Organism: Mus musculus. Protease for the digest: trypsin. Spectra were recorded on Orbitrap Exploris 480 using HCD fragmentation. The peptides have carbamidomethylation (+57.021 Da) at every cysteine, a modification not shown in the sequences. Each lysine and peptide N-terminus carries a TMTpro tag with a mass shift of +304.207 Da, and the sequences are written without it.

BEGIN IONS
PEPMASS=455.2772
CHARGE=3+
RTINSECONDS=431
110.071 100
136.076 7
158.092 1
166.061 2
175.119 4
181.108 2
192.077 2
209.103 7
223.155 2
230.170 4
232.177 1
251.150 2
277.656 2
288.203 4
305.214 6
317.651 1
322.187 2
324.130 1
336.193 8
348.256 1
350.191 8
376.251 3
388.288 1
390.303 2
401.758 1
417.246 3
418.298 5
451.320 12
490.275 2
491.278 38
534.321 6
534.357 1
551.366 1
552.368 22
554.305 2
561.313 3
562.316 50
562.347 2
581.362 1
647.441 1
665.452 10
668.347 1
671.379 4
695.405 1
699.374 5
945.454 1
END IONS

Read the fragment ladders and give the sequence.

The uncharged mass of the precursor at m/z 455.2772 (3+) is 1362.810 Da.

y-ion ladder, read starting at the C-terminus, from H2O plus a proton (19.018):
y1 451.320: +432.302 = K(+304.21)
y2 552.368: +101.048 = T
y3 665.452: +113.084 = L/I
Subtracting the last y ion from MH+: 698.37 = a gap, not read here

b-ion ladder, read starting at the N-terminus, from a single proton (1.007):
b ion 491.278: +490.271 = a gap that fits W, or A + D, or E + G, after taking off the terminal +304.21 (order open)
b ion 562.316: +71.038 = A
b ion 699.374: +137.058 = H
From the last b ion to the whole peptide (MH+ - H2O): 646.43 = a gap, not read here

What the steps support is (490.271 Da)AHLTK; they leave the rest open. L is written for L/I.

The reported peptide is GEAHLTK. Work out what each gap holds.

490.271 Da is (tmtpro)-GE, whose residues add up to 490.271.
The peptide's calculated mass is 1362.812 Da.

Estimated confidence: 0.98
Assigned peaks: 451.320 -> y1 +K; 552.368 -> y2 +T; 665.452 -> y3 +L; 401.758 -> y4++ +H; 491.278 -> b2 +GE; 562.316 -> b3 +A; 699.374 -> b4 +H; 350.191 -> b4++; 534.357 -> y2-H2O; 647.441 -> y3-H2O; 534.321 -> a3; 671.379 -> a4; 181.108 -> internal AH-CO; 209.103 -> internal AH; 223.155 -> internal HL-CO; 251.150 -> internal HL; 322.187 -> internal AHL; 110.071 -> Imm-H; 305.214 -> tag ion